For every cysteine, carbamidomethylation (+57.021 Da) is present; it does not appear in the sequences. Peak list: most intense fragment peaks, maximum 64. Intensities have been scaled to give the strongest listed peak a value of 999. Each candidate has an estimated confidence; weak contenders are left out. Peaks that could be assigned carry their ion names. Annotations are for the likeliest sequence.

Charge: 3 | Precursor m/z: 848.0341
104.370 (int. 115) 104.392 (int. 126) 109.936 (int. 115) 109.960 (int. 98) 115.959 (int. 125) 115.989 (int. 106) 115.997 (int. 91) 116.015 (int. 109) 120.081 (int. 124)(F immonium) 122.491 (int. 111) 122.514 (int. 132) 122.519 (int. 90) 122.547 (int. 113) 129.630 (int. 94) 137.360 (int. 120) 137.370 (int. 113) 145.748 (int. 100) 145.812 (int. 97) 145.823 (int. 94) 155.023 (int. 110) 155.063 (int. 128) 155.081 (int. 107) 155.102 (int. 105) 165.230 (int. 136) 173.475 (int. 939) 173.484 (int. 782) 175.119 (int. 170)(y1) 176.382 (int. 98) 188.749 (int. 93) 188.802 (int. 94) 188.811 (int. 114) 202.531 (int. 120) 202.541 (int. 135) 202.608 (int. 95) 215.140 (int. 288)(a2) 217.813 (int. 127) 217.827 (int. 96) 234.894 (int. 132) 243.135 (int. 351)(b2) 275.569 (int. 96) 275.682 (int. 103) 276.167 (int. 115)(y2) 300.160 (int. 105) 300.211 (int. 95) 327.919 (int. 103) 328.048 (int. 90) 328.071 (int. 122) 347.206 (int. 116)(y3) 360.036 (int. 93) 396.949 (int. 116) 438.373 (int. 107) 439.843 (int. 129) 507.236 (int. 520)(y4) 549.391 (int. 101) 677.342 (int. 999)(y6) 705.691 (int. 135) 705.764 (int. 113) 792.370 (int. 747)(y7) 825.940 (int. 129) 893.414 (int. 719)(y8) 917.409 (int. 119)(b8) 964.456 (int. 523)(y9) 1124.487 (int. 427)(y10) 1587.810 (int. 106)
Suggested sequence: ELFSGYGYLGDDTCATDGLCATR
Confidence: secure, 99%
Molecular formula: C107H160N28O40S2
Explained intensity: 42%
Protein match: D-lactate dehydrogenase (cytochrome) (DVU_0253, Q72FG1)
Observed mass: 2541.080 Da

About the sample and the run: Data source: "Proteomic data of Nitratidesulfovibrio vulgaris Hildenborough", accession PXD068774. Material from Nitratidesulfovibrio vulgaris str. Hildenborough was analysed. The sample: strain: Hildenborough DSM 644; material: whole cell pellet; treatment: no sulfamethoxazole; dose: 0 µM; medium: hydrogen, acetate, sulfate; time: day 31, late stationary phase; extract: tryptic digest of crude extract. Peptides were generated by digestion with trypsin. Recorded with HCD fragmentation (instrument: Orbitrap Fusion).